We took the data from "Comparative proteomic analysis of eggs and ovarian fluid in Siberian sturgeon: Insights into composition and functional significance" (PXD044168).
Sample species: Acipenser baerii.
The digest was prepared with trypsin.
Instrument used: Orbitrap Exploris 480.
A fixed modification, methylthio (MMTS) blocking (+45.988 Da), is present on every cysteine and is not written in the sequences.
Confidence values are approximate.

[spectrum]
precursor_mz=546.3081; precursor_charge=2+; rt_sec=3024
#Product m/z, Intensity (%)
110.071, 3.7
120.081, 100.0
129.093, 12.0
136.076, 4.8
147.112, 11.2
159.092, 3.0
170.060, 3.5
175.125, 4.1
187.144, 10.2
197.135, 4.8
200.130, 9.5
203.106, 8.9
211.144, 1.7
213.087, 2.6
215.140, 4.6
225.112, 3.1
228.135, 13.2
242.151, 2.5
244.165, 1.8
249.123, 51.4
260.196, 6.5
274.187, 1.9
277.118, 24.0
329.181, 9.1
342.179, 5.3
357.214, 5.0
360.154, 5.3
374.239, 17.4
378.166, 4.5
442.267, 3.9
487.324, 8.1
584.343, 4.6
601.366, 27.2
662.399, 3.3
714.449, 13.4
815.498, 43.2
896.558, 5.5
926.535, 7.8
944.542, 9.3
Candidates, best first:
#1 FETININLK, probability 0.99
Modified residues: none; Calculated monoisotopic mass: 1090.6023 Da; Error: -0.6 ppm; Share of listed intensity explained: 84%; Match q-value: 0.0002; Residues the ladder does not order: none
Identified fragments:
| m/z | ion |
|---|---|
| 120.081 | imm F |
| 147.112 | y1 |
| 187.144 | internal-TI-CO |
| 215.140 | internal-TI |
| 228.135 | internal-IN |
| 244.165 | y4++ |
| 249.123 | a2 |
| 260.196 | y2 |
| 277.118 | b2 |
| 329.181 | internal-TIN |
| 342.179 | internal-NIN |
| 357.214 | y3-NH3 |
| 360.154 | b3-H2O |
| 374.239 | y3 |
| 378.166 | b3 |
| 442.267 | internal-TINI |
| 487.324 | y4 |
| 584.343 | y5-NH3 |
| 601.366 | y5 |
| 714.449 | y6 |
| 815.498 | y7 |
| 926.535 | y8-H2O |
| 944.542 | y8 |